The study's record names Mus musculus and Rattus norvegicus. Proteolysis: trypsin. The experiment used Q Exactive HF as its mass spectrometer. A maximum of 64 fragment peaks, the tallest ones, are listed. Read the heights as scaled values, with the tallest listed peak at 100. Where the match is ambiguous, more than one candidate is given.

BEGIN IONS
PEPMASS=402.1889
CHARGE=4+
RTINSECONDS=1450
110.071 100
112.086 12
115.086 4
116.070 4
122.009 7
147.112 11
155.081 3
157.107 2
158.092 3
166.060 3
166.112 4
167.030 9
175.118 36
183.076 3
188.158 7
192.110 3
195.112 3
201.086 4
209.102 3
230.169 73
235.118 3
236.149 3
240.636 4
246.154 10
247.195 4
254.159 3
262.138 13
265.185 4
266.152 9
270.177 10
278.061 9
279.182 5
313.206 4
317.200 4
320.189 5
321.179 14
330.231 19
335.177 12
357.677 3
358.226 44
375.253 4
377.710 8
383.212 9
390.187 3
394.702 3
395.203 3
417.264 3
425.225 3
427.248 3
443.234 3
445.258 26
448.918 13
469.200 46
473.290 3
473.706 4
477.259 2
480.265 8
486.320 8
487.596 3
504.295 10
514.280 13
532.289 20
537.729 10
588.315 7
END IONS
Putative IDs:
1. [+229.1629]-QSSHC[+45.9877]QEAERR	confident
Error: -5.3 ppm; Matched intensity: 69%; Backbone bonds with an ion: 9 of 10; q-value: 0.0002; Order not fixed by the main ion series: A8-E9
Interpreted peaks:
imm. H	110.071
imm. R-NH3	112.086
y1-H2O+	157.107
y1-NH3+	158.092
y2++	166.112
y1+	175.118
EA-H2O internal	183.076
EA internal	201.086
tag ion	230.169
y4++	266.152
C[+45.9877]Q internal	278.061
y2-H2O+	313.206
a1+	330.231
b4++	335.177
b1+	358.226
y6++	394.702
a2+	417.264
b2-H2O+	427.248
y3-NH3+	443.234
b2+	445.258
y7++	469.200
b6++	473.706
a3+	504.295
b3-H2O+	514.280
b3+	532.289
y8++	537.729